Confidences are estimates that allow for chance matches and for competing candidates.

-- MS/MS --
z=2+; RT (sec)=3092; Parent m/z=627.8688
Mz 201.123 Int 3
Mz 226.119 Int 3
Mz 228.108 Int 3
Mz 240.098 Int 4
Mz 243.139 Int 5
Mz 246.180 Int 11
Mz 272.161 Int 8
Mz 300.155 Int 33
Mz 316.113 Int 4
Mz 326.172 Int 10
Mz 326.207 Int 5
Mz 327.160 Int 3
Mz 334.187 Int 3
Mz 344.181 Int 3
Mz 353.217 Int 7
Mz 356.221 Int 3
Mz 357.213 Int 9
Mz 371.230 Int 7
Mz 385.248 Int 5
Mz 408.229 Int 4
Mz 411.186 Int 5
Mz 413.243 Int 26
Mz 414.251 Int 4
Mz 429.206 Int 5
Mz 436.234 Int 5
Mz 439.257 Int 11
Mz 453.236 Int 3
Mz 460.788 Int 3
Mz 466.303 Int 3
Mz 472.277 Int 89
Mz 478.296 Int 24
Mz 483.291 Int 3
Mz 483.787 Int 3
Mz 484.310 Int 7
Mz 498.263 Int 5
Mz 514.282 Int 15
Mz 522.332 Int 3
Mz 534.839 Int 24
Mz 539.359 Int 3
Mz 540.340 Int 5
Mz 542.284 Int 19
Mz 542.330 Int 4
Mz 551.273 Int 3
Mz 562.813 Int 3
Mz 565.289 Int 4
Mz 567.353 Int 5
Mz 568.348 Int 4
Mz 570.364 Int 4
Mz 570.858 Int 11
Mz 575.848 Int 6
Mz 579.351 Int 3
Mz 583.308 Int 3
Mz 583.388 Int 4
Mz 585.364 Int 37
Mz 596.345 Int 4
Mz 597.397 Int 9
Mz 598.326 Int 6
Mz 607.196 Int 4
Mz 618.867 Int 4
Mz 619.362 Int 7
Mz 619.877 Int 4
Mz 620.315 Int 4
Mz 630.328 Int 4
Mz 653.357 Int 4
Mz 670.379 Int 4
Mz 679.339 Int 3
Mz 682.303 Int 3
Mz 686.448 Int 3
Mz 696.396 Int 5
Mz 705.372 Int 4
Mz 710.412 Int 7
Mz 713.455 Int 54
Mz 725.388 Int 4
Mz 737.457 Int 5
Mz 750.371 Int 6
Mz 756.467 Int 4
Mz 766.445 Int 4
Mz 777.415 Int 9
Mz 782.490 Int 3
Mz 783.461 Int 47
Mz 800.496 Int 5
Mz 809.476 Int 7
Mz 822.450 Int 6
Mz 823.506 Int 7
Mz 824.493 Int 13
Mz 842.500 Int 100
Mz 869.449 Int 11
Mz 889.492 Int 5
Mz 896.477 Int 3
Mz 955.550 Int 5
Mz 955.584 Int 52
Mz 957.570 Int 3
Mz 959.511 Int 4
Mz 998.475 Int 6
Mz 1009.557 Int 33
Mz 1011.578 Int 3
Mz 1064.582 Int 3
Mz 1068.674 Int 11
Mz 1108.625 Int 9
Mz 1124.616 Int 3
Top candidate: DALLEKLPEVK - 0.99
PTMs: none | Theoretical neutral mass: 1253.7231 Da | Error: -0.0 ppm | Explained intensity: 67% | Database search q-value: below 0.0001
Fragment matches: 842.500: y(7) | 472.277: y(4) | 713.455: y(6) | 955.584: y(8) | 783.461: b(7) | 585.364: y(5) | 1009.557: b(9) | 300.155: b(3) | 413.243: b(4) | 478.296: y(8)^2 | 534.839: y(9)^2 | 542.284: b(5) | 824.493: y(7)-H2O | 246.180: y(2) | 439.257: int LPEV | 1068.674: y(9) | 326.172: int PEV | 357.213: y(3)-H2O | 1108.625: b(10) | 272.161: a(3) | 371.230: int LEK | 619.362: precursor-NH3^2 | 353.217: int LEK-H2O | 567.353: y(5)-H2O | 385.248: a(4) | 670.379: b(6) | 766.445: b(7)-NH3 | 653.357: b(6)-NH3 | 570.364: y(10)^2 | 618.867: precursor-H2O^2 | 356.221: int LLE

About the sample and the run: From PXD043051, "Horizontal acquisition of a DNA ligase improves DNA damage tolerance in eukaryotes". The sample is from Adineta vaga. Digestion of the proteins employed trypsin. The experiment used timsTOF Pro as its mass spectrometer.